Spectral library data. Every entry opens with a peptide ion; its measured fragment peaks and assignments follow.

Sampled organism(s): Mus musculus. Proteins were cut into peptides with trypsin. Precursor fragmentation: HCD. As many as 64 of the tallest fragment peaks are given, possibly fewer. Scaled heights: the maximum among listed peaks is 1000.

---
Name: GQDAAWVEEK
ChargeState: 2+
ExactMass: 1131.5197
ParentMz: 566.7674
m_z: [101.071, 102.055, 110.072, 120.081, 129.066, 129.103, 130.065, 130.087, 132.081, 134.495, 136.076, 141.066, 147.113, 152.034, 159.092, 167.093, 169.061, 173.129, 178.062, 185.165, 186.088, 187.071, 195.088, 199.181, 201.124, 212.103, 213.160, 227.067, 227.176, 229.119, 234.099, 240.135, 258.109, 258.124, 258.145, 258.161, 260.139, 276.156, 284.088, 286.155, 288.135, 296.136, 298.103, 301.115, 307.144, 327.130, 329.161, 355.125, 357.194, 369.178, 385.136, 387.188, 405.199, 444.190, 504.267, 543.256, 632.289, 677.292, 690.345, 761.383, 832.418, 906.397, 920.421, 947.446]
I: [140, 180, 436, 135, 441, 1000, 57, 420, 122, 53, 166, 242, 501, 336, 793, 188, 688, 461, 141, 308, 646, 124, 343, 251, 298, 130, 108, 178, 67, 166, 59, 151, 234, 199, 375, 184, 100, 470, 293, 64, 105, 55, 63, 267, 175, 175, 61, 134, 58, 67, 55, 567, 329, 143, 432, 54, 161, 67, 240, 232, 149, 54, 132, 171]
assignment: ["immonium Q", "immonium E", null, null, null, "y1-18", null, "y1-17", null, null, null, null, "y1", null, "immonium W", null, "b2-17", null, null, null, "b2", "internal DA", null, null, "internal VE-28", null, null, null, null, "internal VE", null, null, "internal DAA", "internal AW", "y2-18", "internal WV-28", null, "y2", "b3-17", "internal WV", null, null, null, "b3", null, null, "internal AAW", "b4-17", "internal AWV", null, null, "y3-18", "y3", "internal DAAW", "y4", null, null, null, "y5", "y6", "y7", null, null, "y8"]
Reliability: very high, 99%

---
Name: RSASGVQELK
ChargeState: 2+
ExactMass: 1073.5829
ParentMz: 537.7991
m_z: [101.071, 102.055, 112.087, 129.066, 129.102, 130.086, 135.127, 135.132, 136.076, 147.113, 149.045, 157.108, 167.055, 168.055, 169.052, 197.128, 215.139, 216.134, 223.063, 225.043, 239.095, 241.082, 242.187, 258.108, 258.145, 260.197, 279.654, 281.051, 283.031, 299.044, 299.061, 301.058, 343.682, 344.976, 359.029, 360.028, 371.228, 389.238, 408.203, 415.036, 416.037, 417.035, 447.347, 459.230, 474.257, 499.288, 500.275, 528.793, 529.286, 530.305, 532.290, 558.300, 575.326, 658.365, 669.332, 686.358, 770.376, 787.405, 798.372, 815.400, 858.456, 883.458, 900.488, 928.482]
I: [158, 219, 21, 52, 695, 365, 24, 18, 21, 615, 95, 20, 378, 58, 18, 18, 27, 22, 80, 23, 87, 74, 91, 124, 19, 388, 105, 41, 19, 24, 1000, 159, 88, 144, 64, 74, 115, 28, 55, 81, 149, 28, 23, 278, 52, 18, 23, 24, 25, 249, 28, 489, 98, 113, 51, 492, 82, 504, 85, 952, 19, 30, 138, 139]
assignment: ["immonium Q", "immonium E", "immonium R-17", null, "y1-18", "y1-17", null, null, null, "y1", null, null, null, null, null, null, null, null, null, null, null, null, "y2-18", "internal QE", null, "y2", "b6^2", null, null, null, null, null, "b7^2", null, null, null, "y3-18", "y3", "b8^2", null, null, null, null, "b5", null, "y4-18", "y4-17", "precursor-18^2", "precursor-17^2", "a6", null, "b6", null, "a7", "b7-17", "b7", null, "a8", "b8-17", "b8", null, null, "a9", "b9"]
Reliability: very high, 99%

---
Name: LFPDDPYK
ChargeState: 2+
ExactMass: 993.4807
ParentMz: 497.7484
m_z: [112.205, 112.299, 120.081, 129.102, 130.086, 134.939, 136.076, 145.698, 147.113, 153.269, 213.087, 233.129, 233.165, 261.124, 261.160, 279.133, 300.330, 310.175, 328.114, 342.599, 407.229, 422.738, 425.166, 438.770, 478.096, 484.457, 521.984, 522.256, 609.024, 637.282, 641.904, 734.335, 737.692]
I: [19, 17, 1000, 106, 84, 23, 70, 17, 190, 18, 93, 232, 573, 156, 28, 30, 18, 172, 330, 17, 503, 17, 74, 19, 19, 20, 17, 84, 18, 25, 18, 234, 20]
assignment: [null, null, "immonium F", "y1-18", "y1-17", null, "immonium Y", null, "y1", null, "internal PD", "internal PY-28", "a2", "internal PY", "b2", null, null, "y2", "internal PDD", null, "y3", null, "internal PDDP", null, null, null, null, "y4", null, "y5", null, "y6", null]
Reliability: very high, 99%

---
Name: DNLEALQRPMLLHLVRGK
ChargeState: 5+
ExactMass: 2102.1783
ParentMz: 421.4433
m_z: [102.055, 110.072, 115.051, 120.081, 124.040, 129.103, 133.086, 143.045, 155.081, 155.118, 157.134, 170.056, 173.092, 183.113, 185.056, 195.040, 202.082, 211.108, 212.067, 213.051, 215.139, 223.156, 230.077, 238.119, 243.134, 251.150, 263.103, 268.141, 280.129, 285.168, 286.697, 291.180, 298.139, 331.209, 355.227, 360.234, 427.182, 440.610, 440.927, 442.277, 444.293, 459.304, 477.622, 478.289, 483.295, 513.259, 520.989, 521.322, 545.336, 555.362, 572.388, 581.353, 626.345, 697.382, 709.448, 711.436, 739.430, 810.464, 822.528, 824.517, 852.511, 895.554, 923.547, 924.556]
I: [144, 1000, 52, 80, 48, 104, 40, 105, 132, 51, 219, 68, 63, 147, 250, 123, 74, 52, 111, 137, 108, 69, 324, 86, 53, 120, 53, 68, 139, 59, 53, 146, 214, 83, 440, 47, 32, 101, 89, 59, 165, 277, 112, 74, 190, 51, 91, 105, 69, 64, 591, 67, 143, 56, 267, 112, 155, 48, 58, 55, 72, 50, 61, 66]
assignment: ["immonium E", "immonium H", null, null, null, "y1-18", null, null, null, null, null, null, null, null, null, null, "a2", null, "b2-18", "b2-17", "internal LE-28", "internal LH-28", "b2", null, "internal LE", "internal LH", null, null, null, "internal QR", "y5^2", null, null, null, "y6^2", "y3", null, "y11^3", null, "y4-17", null, "y4", null, null, "y12^3", "internal QRPM", "y13^3", "y13^3 iso1", null, "y5-17", "y5", null, null, null, "y6", null, null, null, "y7", null, null, null, null, null]
Reliability: very high, 99%